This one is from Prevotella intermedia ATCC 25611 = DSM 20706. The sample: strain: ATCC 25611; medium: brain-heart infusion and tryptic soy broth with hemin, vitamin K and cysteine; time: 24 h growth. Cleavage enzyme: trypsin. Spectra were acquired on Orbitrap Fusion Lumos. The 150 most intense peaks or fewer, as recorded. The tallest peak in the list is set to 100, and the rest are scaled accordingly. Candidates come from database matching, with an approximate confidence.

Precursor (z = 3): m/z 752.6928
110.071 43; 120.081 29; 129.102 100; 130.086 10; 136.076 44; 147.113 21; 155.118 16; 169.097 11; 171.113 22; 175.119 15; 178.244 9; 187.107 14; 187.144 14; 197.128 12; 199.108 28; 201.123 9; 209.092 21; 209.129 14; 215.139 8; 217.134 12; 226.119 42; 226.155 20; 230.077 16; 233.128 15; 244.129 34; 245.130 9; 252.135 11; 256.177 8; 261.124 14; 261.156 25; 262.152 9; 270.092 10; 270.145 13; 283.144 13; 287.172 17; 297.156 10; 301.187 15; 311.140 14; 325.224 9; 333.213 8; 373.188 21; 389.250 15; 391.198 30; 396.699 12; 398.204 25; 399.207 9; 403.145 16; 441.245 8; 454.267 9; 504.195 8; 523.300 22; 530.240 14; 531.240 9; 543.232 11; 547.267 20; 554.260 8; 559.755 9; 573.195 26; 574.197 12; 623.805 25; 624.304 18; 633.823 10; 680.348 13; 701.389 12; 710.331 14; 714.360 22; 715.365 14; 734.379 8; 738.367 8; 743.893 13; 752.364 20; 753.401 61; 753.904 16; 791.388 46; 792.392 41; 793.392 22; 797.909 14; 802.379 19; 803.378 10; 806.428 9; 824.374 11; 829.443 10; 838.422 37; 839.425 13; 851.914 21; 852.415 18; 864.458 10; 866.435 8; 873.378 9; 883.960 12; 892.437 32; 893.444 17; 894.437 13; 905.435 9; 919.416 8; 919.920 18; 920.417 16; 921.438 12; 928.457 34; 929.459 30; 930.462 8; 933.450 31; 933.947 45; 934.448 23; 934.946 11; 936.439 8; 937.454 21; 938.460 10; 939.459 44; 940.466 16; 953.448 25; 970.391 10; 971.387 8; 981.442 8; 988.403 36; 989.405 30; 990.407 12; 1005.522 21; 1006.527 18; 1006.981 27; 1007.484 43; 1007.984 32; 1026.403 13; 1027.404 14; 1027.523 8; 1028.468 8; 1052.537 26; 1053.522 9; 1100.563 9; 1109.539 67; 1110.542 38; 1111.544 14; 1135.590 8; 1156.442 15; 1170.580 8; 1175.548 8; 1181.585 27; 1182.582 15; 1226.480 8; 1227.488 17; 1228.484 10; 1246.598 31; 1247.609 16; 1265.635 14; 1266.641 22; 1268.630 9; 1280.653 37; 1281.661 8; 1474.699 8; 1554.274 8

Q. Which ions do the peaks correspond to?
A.
y1: 147.113
y4: 523.300
y4²⁺: 262.152
y6: 838.422
y7: 953.448
y9: 1109.539
y10: 1246.598
y10²⁺: 623.805
y11²⁺: 680.348
y12: 1474.699
y13²⁺: 802.379
y14²⁺: 851.914
y15²⁺: 933.450
y16²⁺: 1006.981
b2: 244.129
b3: 391.198
b4: 554.260
y1-H2O: 129.102
y1-NH3: 130.086
b2-H2O: 226.119
b3-H2O: 373.188
imm H: 110.071
imm F: 120.081
imm Y: 136.076
b2+i: 245.130
y10²⁺+i: 624.304
y6+i: 839.425
y14²⁺+i: 852.415
y15²⁺+i: 933.947
y15²⁺+2i: 934.448
y15²⁺+3i: 934.946
y16²⁺+i: 1007.484
y16²⁺+2i: 1007.984
y9+i: 1110.542
y9+2i: 1111.544
y10+i: 1247.609

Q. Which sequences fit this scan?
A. DKFYVEDIHGVDWEGYRK [near certain, 99%]

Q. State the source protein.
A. Tricorn protease homolog (CUB97_03705, A0A2M8M8C2), residues 709 to 726 (other genes whose proteins hold it: 13).

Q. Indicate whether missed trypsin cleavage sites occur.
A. No cut occurred after K2 and R17, so the count is 2.